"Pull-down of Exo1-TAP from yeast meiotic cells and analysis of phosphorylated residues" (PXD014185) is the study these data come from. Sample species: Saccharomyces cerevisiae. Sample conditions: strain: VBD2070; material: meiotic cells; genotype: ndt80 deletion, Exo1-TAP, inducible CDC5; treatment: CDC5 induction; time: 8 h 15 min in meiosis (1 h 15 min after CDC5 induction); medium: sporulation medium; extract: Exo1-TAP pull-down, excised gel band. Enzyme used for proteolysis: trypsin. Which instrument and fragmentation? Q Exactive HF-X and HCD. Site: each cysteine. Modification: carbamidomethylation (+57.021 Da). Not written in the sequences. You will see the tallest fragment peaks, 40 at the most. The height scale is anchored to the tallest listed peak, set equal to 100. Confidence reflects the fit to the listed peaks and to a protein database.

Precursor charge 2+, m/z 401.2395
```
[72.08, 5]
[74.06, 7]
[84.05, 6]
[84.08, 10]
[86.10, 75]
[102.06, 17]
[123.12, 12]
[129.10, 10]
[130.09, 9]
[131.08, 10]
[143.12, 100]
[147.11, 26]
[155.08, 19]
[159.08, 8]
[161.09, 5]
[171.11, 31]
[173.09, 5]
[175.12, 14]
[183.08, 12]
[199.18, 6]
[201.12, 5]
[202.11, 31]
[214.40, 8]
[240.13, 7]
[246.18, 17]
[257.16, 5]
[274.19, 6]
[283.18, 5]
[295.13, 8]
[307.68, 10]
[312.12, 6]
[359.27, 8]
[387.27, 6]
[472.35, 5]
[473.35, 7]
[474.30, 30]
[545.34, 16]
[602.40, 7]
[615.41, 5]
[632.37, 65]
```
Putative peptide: EAELLVK
P(correct): 0.95
Modifications: none
Calculated monoisotopic mass: 800.4644 Da
Error: +0.1 ppm
Matched intensity: 33%
Bonds covered: 4 of 6
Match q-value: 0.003
Protein match: Replication factor C subunit 1 (RFC1, P38630)
Fragment ions: 72.08 = imm(V) | 84.05 = imm(E-18) | 84.08 = imm(K-17) | 86.10 = imm(L/I) | 102.06 = a1 | 129.10 = y1-18 | 130.09 = y1-17 | 147.11 = y1 | 173.09 = a2 | 183.08 = b2-18 | 246.18 = y2 | 312.12 = b3-18 | 359.27 = y3 | 472.35 = y4